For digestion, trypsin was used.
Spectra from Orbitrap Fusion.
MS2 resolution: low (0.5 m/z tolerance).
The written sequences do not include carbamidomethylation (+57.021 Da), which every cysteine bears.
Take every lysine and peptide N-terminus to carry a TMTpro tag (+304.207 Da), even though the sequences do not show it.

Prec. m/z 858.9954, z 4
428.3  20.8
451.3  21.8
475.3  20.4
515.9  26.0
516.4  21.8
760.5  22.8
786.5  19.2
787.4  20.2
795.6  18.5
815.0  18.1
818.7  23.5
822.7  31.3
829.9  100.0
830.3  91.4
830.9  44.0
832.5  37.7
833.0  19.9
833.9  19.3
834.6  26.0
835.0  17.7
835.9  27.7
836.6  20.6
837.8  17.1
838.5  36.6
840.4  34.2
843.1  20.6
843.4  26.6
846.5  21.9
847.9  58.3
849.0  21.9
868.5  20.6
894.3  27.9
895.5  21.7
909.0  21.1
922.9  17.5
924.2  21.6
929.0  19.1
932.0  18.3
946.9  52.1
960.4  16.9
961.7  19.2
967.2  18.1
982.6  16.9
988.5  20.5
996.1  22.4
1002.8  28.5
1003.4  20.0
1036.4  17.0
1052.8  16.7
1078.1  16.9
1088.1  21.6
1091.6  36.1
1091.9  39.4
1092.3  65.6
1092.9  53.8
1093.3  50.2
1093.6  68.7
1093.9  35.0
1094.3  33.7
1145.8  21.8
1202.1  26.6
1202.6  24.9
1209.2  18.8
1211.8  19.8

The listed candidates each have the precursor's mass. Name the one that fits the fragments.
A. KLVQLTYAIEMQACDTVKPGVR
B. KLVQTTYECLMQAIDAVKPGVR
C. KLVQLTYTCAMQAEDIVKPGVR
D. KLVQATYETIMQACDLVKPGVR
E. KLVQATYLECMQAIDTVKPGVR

The answer is B, KLVQTTYECLMQAIDAVKPGVR.

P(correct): 0.99
Peak labels: 428.3 y4 | 475.3 b3^2 | 515.9 y7^2 | 822.7 a2 | 832.5 b2-H2O | 988.5 b11^2 | 996.1 y15^2 | 1052.8 b12^2 | 1088.1 b13^2 | 1145.8 y8 | 1202.1 b15^2